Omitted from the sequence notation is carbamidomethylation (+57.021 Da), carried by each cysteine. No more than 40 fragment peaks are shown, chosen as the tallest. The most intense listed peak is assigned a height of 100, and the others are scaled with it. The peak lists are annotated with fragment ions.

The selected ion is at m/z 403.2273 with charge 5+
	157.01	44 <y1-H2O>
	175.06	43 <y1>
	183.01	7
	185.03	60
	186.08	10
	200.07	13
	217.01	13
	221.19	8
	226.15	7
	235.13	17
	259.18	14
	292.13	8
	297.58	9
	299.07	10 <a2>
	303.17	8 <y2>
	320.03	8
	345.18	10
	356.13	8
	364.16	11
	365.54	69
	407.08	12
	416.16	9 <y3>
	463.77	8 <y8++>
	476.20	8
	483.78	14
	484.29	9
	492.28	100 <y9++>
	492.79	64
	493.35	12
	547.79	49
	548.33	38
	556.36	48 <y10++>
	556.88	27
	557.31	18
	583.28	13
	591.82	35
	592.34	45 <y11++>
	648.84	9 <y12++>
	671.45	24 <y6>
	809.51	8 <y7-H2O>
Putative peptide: YYKDFLAQGVRPSALKR 99%
Modified residues: none
Intensity explained: 38%
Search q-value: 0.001
Measured neutral mass: 2011.100 Da
Residues the ladder does not order: Y1-F5, V10-R11, P12-A14

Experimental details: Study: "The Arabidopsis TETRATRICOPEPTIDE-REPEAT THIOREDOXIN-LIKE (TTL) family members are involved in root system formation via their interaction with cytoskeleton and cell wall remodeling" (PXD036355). The sample material stems from Arabidopsis thaliana. The sample: material: seedlings (2-week-old); extract: anti-GFP immunoprecipitate. enzyme=trypsin. The instrument in this experiment was Orbitrap Fusion. Fragment masses are of low resolution, good to about 0.5 m/z.